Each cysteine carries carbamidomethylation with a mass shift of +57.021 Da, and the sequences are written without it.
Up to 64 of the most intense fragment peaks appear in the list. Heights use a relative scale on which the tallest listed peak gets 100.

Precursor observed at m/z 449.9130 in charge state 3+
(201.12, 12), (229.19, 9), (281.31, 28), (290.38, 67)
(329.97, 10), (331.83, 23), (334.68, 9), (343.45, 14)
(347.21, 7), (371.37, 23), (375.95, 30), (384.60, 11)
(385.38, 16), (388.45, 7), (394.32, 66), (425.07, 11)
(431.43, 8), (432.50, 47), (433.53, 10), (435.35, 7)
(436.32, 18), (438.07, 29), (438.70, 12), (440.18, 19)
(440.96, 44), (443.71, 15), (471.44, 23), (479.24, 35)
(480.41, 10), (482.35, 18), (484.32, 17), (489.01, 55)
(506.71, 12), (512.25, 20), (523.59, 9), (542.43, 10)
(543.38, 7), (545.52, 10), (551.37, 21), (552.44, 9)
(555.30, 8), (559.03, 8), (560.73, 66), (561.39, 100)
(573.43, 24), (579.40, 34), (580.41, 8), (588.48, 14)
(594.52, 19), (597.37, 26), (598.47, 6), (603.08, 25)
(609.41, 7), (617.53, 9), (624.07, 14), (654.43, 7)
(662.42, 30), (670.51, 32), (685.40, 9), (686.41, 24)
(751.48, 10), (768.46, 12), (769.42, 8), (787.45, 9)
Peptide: GPYAPSITPFAVK 50% / GPYAPSLTPFAVK 50%
These differ only by I and L, which have the same mass.
Measured neutral mass: 1346.717 Da
Matched peaks, taking the likeliest candidate:
561.39 → y5
662.42 → y6
331.83 → y6^2
388.45 → y7^2
597.37 → y11^2
573.43 → b6
686.41 → b7
787.45 → b8
394.32 → b8^2
229.19 → y2-NH3
290.38 → a3

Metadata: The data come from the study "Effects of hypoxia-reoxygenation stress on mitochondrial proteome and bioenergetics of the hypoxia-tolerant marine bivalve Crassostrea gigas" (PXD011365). The specimen is from Magallana gigas. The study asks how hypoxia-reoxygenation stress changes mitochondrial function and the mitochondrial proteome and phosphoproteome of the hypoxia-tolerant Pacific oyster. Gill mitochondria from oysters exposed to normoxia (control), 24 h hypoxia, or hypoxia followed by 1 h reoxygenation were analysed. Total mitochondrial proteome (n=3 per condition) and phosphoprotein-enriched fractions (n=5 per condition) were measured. The proteins underwent trypsin digestion. The fragment scans are low resolution (about ±0.5 m/z).